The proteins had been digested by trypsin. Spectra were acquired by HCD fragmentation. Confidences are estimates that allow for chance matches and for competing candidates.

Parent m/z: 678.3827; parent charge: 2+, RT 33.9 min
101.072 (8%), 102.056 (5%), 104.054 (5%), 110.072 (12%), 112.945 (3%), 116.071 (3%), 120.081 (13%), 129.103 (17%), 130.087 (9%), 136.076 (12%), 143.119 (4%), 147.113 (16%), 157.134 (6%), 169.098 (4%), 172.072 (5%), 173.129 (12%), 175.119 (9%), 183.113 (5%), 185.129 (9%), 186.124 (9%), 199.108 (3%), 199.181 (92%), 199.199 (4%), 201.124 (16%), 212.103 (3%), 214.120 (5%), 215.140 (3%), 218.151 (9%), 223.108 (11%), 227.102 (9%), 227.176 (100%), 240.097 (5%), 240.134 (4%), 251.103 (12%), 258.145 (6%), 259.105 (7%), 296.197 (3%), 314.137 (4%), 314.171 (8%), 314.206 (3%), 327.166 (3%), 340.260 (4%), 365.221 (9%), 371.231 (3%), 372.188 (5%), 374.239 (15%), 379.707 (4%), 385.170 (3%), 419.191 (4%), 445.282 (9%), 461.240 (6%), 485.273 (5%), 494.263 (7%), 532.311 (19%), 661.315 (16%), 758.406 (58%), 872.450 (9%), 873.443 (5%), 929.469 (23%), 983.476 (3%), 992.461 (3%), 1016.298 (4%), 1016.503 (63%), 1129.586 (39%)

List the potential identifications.
ILISGNPESAGGIK
Estimated probability: 99%
Runners-up: n/a

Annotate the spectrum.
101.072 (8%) [?], 102.056 (5%) [imm. E], 104.054 (5%) [?], 110.072 (12%) [?], 112.945 (3%) [?], 116.071 (3%) [?], 120.081 (13%) [?], 129.103 (17%) [y1-H2O], 130.087 (9%) [y1-NH3], 136.076 (12%) [?], 143.119 (4%) [?], 147.113 (16%) [y1], 157.134 (6%) [?], 169.098 (4%) [?], 172.072 (5%) [internal GN], 173.129 (12%) [internal IS-CO], 175.119 (9%) [?], 183.113 (5%) [internal IS-H2O], 185.129 (9%) [?], 186.124 (9%) [?], 199.108 (3%) [internal PE-CO], 199.181 (92%) [a2], 199.199 (4%) [?], 201.124 (16%) [internal IS], 212.103 (3%) [internal NP], 214.120 (5%) [?], 215.140 (3%) [?], 218.151 (9%) [?], 223.108 (11%) [?], 227.102 (9%) [internal PE], 227.176 (100%) [b2], 240.097 (5%) [?], 240.134 (4%) [internal ISG-H2O], 251.103 (12%) [?], 258.145 (6%) [internal ISG], 259.105 (7%) [internal SGN], 296.197 (3%) [internal LIS-H2O], 314.137 (4%) [internal PES], 314.171 (8%) [?], 314.206 (3%) [internal LIS], 327.166 (3%) [?], 340.260 (4%) [b3], 365.221 (9%) [?], 371.231 (3%) [internal LISG], 372.188 (5%) [internal ISGN], 374.239 (15%) [y4], 379.707 (4%) [y8 2+], 385.170 (3%) [internal PESA], 419.191 (4%) [?], 445.282 (9%) [y5], 461.240 (6%) [?], 485.273 (5%) [?], 494.263 (7%) [?], 532.311 (19%) [y6], 661.315 (16%) [?], 758.406 (58%) [y8], 872.450 (9%) [y9], 873.443 (5%) [?], 929.469 (23%) [y10], 983.476 (3%) [?], 992.461 (3%) [?], 1016.298 (4%) [?], 1016.503 (63%) [y11], 1129.586 (39%) [y12]

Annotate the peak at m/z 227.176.
m/z 227.176 corresponds to b2, i.e. the first 2 residues (IL), charge 1+.

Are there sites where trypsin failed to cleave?
None present.